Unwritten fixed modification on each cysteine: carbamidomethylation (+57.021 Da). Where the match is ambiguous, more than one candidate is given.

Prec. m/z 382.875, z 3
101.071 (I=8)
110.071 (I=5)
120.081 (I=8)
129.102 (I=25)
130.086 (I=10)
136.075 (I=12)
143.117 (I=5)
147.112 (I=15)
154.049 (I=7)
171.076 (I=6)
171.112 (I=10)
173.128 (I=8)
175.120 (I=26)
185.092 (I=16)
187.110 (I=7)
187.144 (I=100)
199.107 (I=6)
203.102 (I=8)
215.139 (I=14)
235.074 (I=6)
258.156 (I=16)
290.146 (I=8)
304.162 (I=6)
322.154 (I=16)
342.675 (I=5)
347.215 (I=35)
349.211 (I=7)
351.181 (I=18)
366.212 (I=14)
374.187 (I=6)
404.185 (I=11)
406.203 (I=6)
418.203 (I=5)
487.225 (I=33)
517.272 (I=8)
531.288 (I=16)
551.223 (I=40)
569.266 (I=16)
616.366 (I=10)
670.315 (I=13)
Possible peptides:
1. NSSNKPAVTTK (confidence 90%)
Formula: C47H83N15O18
Theoretical neutral mass: 1145.6041 Da
Cleavages seen: 3 of 10
Taxon: Homo sapiens
Precursor neutral mass: 1145.603 Da
Order not shown by the fragments: N1-K5, P6-V8
Peak identities: y1-H2O+ = 129.102, y1+ = 147.112, y1-NH3+ = 130.086, y6+ = 616.366, y3+ = 349.211

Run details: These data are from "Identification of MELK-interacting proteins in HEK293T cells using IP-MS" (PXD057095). Sampled organism(s): Homo sapiens. Sample conditions: strain: HEK293T; material: cell lysate; extract: anti-FLAG immunoprecipitate, 3×FLAG peptide eluate; time: 48 h after transfection. Digested with trypsin. The instrument in this experiment was Q Exactive HF; ions were fragmented by HCD.